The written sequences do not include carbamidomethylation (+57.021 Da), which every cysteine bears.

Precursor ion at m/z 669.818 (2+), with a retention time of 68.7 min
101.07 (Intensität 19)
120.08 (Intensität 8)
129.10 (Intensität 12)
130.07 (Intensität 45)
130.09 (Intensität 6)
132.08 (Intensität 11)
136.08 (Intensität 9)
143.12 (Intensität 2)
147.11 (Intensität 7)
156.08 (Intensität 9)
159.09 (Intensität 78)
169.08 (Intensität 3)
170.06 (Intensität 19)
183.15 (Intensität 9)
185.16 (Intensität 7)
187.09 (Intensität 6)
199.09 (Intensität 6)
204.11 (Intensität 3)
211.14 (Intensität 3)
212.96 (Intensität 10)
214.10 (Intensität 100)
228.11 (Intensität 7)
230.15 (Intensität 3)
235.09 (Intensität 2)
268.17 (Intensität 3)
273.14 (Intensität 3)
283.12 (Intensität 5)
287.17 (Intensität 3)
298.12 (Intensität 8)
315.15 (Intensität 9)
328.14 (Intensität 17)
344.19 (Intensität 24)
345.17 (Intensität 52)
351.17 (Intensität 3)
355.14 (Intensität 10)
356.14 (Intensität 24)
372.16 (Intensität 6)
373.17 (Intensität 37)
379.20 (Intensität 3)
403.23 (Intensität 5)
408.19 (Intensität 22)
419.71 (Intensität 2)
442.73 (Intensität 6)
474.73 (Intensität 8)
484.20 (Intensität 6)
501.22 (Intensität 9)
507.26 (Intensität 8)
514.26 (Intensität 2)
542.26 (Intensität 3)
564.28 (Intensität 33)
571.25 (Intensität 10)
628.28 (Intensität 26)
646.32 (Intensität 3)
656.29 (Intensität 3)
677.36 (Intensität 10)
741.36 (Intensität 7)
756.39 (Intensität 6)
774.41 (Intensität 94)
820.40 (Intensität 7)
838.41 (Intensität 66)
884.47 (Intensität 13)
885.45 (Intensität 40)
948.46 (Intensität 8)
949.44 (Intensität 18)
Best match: WWQPLGYGGM[+15.9949]K
Estimated confidence: 99%
Elemental formula: C64H87N15O15S
Share of listed intensity explained: 56%
Cleavages seen: 8 of 10
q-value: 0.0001
Protein match: Reelin (DPMN_131701, A0A9D4FR46)
Location: 375-385
Residues the ladder does not order: G9-M10
Assigned peaks:
101.07 (Intensität 19) "Imm-Q"
120.08 (Intensität 8) "?"
129.10 (Intensität 12) "y1-H2O"
130.07 (Intensität 45) "?"
130.09 (Intensität 6) "y1-NH3"
132.08 (Intensität 11) "?"
136.08 (Intensität 9) "Imm-Y"
143.12 (Intensität 2) "?"
147.11 (Intensität 7) "y1"
156.08 (Intensität 9) "?"
159.09 (Intensität 78) "Imm-W"
169.08 (Intensität 3) "?"
170.06 (Intensität 19) "?"
183.15 (Intensität 9) "?"
185.16 (Intensität 7) "?"
187.09 (Intensität 6) "?"
199.09 (Intensität 6) "?"
204.11 (Intensität 3) "?"
211.14 (Intensität 3) "?"
212.96 (Intensität 10) "?"
214.10 (Intensität 100) "?"
228.11 (Intensität 7) "?"
230.15 (Intensität 3) "y2-CH4SO"
235.09 (Intensität 2) "?"
268.17 (Intensität 3) "internal-PLG"
273.14 (Intensität 3) "?"
283.12 (Intensität 5) "?"
287.17 (Intensität 3) "y3-CH4SO"
298.12 (Intensität 8) "?"
315.15 (Intensität 9) "?"
328.14 (Intensität 17) "?"
344.19 (Intensität 24) "y4-CH4SO"
345.17 (Intensität 52) "a2"
351.17 (Intensität 3) "y3"
355.14 (Intensität 10) "?"
356.14 (Intensität 24) "?"
372.16 (Intensität 6) "?"
373.17 (Intensität 37) "b2"
379.20 (Intensität 3) "?"
403.23 (Intensität 5) "?"
408.19 (Intensität 22) "y4"
419.71 (Intensität 2) "y8^2+"
442.73 (Intensität 6) "?"
474.73 (Intensität 8) "?"
484.20 (Intensität 6) "b3-NH3"
501.22 (Intensität 9) "b3"
507.26 (Intensität 8) "y5-CH4SO"
514.26 (Intensität 2) "?"
542.26 (Intensität 3) "?"
564.28 (Intensität 33) "y6-CH4SO"
571.25 (Intensität 10) "y5"
628.28 (Intensität 26) "y6"
646.32 (Intensität 3) "?"
656.29 (Intensität 3) "?"
677.36 (Intensität 10) "y7-CH4SO"
741.36 (Intensität 7) "y7"
756.39 (Intensität 6) "?"
774.41 (Intensität 94) "y8-CH4SO"
820.40 (Intensität 7) "?"
838.41 (Intensität 66) "y8"
884.47 (Intensität 13) "?"
885.45 (Intensität 40) "?"
948.46 (Intensität 8) "?"
949.44 (Intensität 18) "y9-NH3"

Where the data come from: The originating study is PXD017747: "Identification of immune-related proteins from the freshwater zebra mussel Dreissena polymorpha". The sample under study is from Dreissena polymorpha. Protein cleavage by trypsin. Instrument | Q Exactive HF.